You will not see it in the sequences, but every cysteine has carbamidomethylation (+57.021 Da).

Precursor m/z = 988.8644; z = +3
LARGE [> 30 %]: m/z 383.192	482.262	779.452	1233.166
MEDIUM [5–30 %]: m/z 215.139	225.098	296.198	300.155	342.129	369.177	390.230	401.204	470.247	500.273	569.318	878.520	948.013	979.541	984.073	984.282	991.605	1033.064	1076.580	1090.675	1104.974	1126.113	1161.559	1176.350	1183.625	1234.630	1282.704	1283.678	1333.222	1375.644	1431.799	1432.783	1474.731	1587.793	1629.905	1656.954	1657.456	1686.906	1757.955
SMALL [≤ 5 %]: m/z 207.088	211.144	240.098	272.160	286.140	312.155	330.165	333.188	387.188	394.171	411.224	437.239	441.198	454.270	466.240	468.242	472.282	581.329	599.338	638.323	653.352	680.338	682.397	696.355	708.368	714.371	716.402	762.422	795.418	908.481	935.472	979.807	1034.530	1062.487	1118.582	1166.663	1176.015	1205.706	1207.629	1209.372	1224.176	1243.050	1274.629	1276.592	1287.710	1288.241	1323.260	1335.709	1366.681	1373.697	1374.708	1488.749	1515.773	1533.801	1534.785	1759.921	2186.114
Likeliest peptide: ADITVVDVSGLHAGPTPEDVLVPLVHSAR - 0.99
Modifications: none
Calculated monoisotopic mass: 2963.5716 Da
Intensity explained: 70%
Protein's organism: Myxococcus xanthus
Stretches of unproven order: A1-I3, G10-L11, P15-T16, P17-E18, S27-R29
Fragment matches: int HS-H2O = 207.088, int PL = 211.144, int IT = 215.139, int HS = 225.098, a(3)+ = 272.160, b(3)+ = 300.155, int DIT-H2O = 312.155, int DIT = 330.165, y(3)+ = 333.188, int PED = 342.129, b(4)-H2O+ = 383.192, y(7)++ = 390.230, b(4)+ = 401.204, int PEDV = 441.198, y(4)+ = 470.247, b(5)-H2O+ = 482.262, b(5)+ = 500.273, y(5)+ = 569.318, b(6)-H2O+ = 581.329, b(6)+ = 599.338, int PEDVLV = 653.352, y(6)+ = 682.397, b(7)-H2O+ = 696.355, b(7)+ = 714.371, y(13)++ = 716.402, y(7)-NH3+ = 762.422, y(7)+ = 779.452, b(8)-H2O+ = 795.418, y(8)+ = 878.520, y(18)++ = 948.013, y(9)+ = 991.605, y(20)++ = 1033.064, y(21)++ = 1076.580, y(10)+ = 1090.675, y(22)++ = 1126.113, y(23)++ = 1183.625, y(11)+ = 1205.706, b(12)+ = 1207.629, y(24)++ = 1233.166, y(25)++ = 1282.704, y(26)++ = 1333.222, y(13)+ = 1431.799, b(16)-H2O+ = 1515.773, b(16)+ = 1533.801, y(15)+ = 1629.905, y(16)+ = 1686.906, y(17)+ = 1757.955, b(22)+ = 2186.114

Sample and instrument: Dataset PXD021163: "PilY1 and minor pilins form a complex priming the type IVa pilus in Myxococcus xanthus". Sample species: Myxococcus xanthus DK 1622. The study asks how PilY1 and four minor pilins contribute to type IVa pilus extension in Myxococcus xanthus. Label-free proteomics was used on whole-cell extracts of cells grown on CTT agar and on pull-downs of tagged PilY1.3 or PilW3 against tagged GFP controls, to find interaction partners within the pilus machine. Protein cleavage by trypsin. The mass spectrometer was Q Exactive.